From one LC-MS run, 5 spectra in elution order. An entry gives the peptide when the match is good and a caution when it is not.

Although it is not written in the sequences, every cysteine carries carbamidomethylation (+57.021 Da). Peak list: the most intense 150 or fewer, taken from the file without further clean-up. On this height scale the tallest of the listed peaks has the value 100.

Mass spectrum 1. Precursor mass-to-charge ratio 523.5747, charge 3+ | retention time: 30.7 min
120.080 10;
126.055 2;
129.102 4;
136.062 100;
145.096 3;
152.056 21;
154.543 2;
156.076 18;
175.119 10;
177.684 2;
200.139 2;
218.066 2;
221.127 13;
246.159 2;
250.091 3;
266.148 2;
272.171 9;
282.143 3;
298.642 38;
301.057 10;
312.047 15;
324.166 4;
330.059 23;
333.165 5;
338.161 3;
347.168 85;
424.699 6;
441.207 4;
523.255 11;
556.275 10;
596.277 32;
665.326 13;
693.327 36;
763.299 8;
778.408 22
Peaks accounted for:
| m/z | ion |
|---|---|
| 156.076 | y_1 +H |
| 596.277 | y_6 |
| 298.642 | y_6++ |
| 693.327 | y_7 +P |
| 347.168 | y_7++ |
| 763.299 | b_7 |
| 338.161 | y_7-H2O++ |
| 665.326 | b_7-H3PO4 |
| 333.165 | b_7-H3PO4++ |
| 778.408 | b_8-H3PO4 |
| 282.143 | int. PPS |
| 441.207 | int. PSANA |
Top hit: TPKDS(ph)PGIPPSANAH, fair; else T(ph)PKDSPGIPPSANAH, speculative

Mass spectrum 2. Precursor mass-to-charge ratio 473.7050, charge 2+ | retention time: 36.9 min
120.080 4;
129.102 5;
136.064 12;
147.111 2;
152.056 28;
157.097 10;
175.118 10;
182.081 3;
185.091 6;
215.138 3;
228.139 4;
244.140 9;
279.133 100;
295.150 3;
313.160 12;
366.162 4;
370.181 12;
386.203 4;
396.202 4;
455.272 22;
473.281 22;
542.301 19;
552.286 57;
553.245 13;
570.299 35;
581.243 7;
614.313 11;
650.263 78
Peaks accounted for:
| m/z | ion |
|---|---|
| 182.081 | y_1 +Y |
| 279.133 | y_2 +P |
| 366.162 | y_3 +S |
| 244.140 | b_2 +RS |
| 581.243 | b_5 +S(ph)GI |
| 313.160 | b_3-H3PO4 |
| 370.181 | b_4-H3PO4 |
| 570.299 | b_6-H3PO4 |
| 650.263 | b_6-H2O |
| 553.245 | a_5 |
| 157.097 | int. SP-CO |
| 185.091 | int. SP |
Top hit: RSS(ph)GISPY, good; else RS(ph)SGISPY, speculative
Mods: phosphorylation on S3
Elemental formula: C37H60N11O16P
Matched intensity: 58%
Termini: one end was not made by the enzyme

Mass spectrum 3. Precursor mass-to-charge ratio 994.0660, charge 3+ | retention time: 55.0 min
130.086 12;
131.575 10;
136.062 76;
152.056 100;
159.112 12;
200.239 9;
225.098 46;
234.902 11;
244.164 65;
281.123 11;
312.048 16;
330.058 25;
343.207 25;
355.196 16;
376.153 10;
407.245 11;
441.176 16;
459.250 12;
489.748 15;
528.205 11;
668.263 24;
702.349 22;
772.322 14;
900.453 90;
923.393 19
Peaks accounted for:
| m/z | ion |
|---|---|
| 244.164 | y_2 +PK |
| 459.250 | y_4 +SQ |
| 702.349 | y_6 +GW |
| 900.453 | y_8 +PT |
| 225.098 | b_2 +SH |
| 441.176 | b_4 +SE |
| 528.205 | b_5 +S |
| 130.086 | y_1-NH3 |
| 355.196 | y_3-NH3 |
| 668.263 | b_7-H3PO4 |
Top hit: SHSESAS(ph)PS(ph)ALSSSPNNLS(ph)PTGWSQPK, tentative; else SHSESAS(ph)PS(ph)ALSSS(ph)PNNLSPTGWSQPK, speculative

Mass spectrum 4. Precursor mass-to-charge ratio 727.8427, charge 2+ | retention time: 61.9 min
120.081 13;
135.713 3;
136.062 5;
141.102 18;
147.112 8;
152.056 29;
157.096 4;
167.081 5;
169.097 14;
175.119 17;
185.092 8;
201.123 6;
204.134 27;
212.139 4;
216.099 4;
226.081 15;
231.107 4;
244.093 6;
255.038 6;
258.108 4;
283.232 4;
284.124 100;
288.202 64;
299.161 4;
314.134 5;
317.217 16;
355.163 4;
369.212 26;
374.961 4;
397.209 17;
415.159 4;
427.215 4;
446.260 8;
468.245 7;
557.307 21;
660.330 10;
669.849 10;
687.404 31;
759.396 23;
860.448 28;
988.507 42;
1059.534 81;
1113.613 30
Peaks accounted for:
| m/z | ion |
|---|---|
| 147.112 | y_1 +K |
| 204.134 | y_2 +G |
| 317.217 | y_3 +L |
| 446.260 | y_4 +E |
| 687.404 | y_6 +LQ |
| 1113.613 | y_10 |
| 557.307 | y_10++ |
| 255.038 | b_2 +S(ph)S |
| 244.093 | b_3-H3PO4 |
| 314.134 | int. PSE |
| 427.215 | int. PSEI |
Top hit: S(ph)SSPSEILQELGK, fair; else SS(ph)SPSEILQELGK, speculative; else SSS(ph)PSEILQELGK, speculative

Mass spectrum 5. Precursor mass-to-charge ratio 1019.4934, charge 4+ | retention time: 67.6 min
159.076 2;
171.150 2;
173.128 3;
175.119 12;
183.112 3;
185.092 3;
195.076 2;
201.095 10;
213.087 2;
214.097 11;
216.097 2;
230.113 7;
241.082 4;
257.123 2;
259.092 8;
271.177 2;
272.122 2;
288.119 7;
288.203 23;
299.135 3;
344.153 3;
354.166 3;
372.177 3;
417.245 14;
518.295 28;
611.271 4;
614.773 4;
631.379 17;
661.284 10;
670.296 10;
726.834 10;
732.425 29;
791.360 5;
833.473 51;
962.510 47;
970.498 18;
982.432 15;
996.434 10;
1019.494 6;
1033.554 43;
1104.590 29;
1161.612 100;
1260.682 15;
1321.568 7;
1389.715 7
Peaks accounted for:
| m/z | ion |
|---|---|
| 175.119 | y_1 +R |
| 288.203 | y_2 +L |
| 417.245 | y_3 +E |
| 518.295 | y_4 +T |
| 631.379 | y_5 +L |
| 732.425 | y_6 +T |
| 833.473 | y_7 +T |
| 962.510 | y_8 +E |
| 1033.554 | y_9 +A |
| 1104.590 | y_10 +A |
| 1161.612 | y_11 +G |
| 1260.682 | y_12 +V |
| 1389.715 | y_13 +E |
| 259.092 | b_2 +EE |
| 372.177 | b_3 +L |
| 996.434 | b_7 |
| 670.296 | b_10++ +SQQ |
| 726.834 | b_11++ +I |
| 791.360 | b_12++ +E |
| 271.177 | y_2-NH3 |
| 241.082 | b_2-H2O |
| 354.166 | b_3-H2O |
| 1321.568 | b_10-H2O |
| 661.284 | b_10-H2O++ |
| 1019.494 | parent++++ |
| 159.076 | int. SA |
| 216.097 | int. SQ |
| 230.113 | int. TQ |
| 257.123 | int. QQ |
| 272.122 | int. AAE |
| 288.119 | int. SAE |
Top hit: EELDKYW(diox)SQQIEESTTVVTTQSAEVGAAETTLTELR, tentative

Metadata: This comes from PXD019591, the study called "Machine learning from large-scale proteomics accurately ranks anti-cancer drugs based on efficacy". Sampled organism(s): Homo sapiens. Conditions of this sample: material: cancer cell line. The digestion used trypsin. Data were collected on Q Exactive Plus.